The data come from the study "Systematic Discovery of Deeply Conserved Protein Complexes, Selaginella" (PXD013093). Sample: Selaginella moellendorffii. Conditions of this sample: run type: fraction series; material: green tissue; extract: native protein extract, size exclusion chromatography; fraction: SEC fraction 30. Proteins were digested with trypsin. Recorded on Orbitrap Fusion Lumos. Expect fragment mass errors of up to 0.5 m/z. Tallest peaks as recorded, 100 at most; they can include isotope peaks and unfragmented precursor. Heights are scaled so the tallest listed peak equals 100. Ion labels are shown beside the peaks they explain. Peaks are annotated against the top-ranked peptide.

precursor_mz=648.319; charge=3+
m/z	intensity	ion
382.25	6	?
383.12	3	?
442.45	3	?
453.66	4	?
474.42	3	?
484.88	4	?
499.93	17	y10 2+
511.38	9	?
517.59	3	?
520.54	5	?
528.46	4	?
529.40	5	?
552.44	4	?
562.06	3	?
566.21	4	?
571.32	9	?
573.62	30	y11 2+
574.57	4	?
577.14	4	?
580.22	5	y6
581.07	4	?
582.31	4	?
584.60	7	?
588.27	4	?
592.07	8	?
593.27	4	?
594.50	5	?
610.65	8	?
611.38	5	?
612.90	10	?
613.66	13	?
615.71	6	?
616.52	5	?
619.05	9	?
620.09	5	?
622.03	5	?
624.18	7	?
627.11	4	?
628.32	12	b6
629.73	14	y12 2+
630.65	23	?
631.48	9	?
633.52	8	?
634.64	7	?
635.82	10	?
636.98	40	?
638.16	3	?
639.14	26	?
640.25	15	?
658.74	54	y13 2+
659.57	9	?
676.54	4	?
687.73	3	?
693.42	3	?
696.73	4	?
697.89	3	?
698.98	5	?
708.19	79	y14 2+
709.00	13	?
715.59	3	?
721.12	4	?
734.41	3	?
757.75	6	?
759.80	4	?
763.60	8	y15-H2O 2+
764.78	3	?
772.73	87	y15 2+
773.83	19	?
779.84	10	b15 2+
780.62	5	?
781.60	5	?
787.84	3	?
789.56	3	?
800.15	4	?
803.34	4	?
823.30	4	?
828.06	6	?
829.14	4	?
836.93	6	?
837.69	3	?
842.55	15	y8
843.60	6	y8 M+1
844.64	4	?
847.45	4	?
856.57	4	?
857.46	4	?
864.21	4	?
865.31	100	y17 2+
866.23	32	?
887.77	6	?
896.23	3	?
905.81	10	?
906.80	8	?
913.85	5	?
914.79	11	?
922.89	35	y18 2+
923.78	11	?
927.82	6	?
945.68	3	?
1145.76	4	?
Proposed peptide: VDGQEVGLFGVFDGHGGPR (0.99)
Cleavages seen: 11 of 18
Taxon: Selaginella moellendorffii
Measured neutral mass: 1941.935 Da